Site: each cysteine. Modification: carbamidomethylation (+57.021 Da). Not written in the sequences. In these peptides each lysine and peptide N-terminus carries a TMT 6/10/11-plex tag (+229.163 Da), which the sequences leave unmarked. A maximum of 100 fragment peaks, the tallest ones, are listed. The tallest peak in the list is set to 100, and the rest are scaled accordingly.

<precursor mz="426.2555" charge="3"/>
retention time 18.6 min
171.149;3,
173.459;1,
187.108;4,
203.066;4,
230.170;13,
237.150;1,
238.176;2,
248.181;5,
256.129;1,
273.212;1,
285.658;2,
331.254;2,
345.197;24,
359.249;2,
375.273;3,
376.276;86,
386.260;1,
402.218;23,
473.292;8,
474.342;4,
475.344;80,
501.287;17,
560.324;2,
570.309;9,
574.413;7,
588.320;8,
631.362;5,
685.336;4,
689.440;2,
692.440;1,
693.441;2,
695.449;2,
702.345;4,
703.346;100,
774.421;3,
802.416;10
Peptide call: N[Deamidated]GVSDVVK
Est. probability: 99%
Elemental formula: C50[13C]8H99N11[15N]2O18
Calculated monoisotopic mass: 1275.7440 Da
Backbone bonds with an ion: 7 of 7
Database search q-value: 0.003
Protein match: L-lactate dehydrogenase C chain (LDHC, P07864)
Measured neutral mass: 1275.745 Da
Marked peaks: b5 (703.346), y1 (376.276), y2 (475.344), b1 (345.197), b2 (402.218), b3 (501.287), cleaved tag (230.170), b6 (802.416), b4-H2O (570.309), a3 (473.292), b4 (588.320), y3 (574.413), b5-H2O (685.336), int. SD (203.066), int. VS (187.108), a6 (774.421), y2 2+ (238.176), y4 (689.440), a4 (560.324), y1-NH3 (359.249)

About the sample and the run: This sample is of Homo sapiens origin. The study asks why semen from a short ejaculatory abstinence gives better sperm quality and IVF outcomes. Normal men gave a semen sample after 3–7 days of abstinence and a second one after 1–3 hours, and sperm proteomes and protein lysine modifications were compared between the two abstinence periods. Sample conditions: material: sperm from semen; clinical group: normal. Proteolysis was carried out with trypsin. Spectra from Orbitrap Fusion, fragmentation method HCD.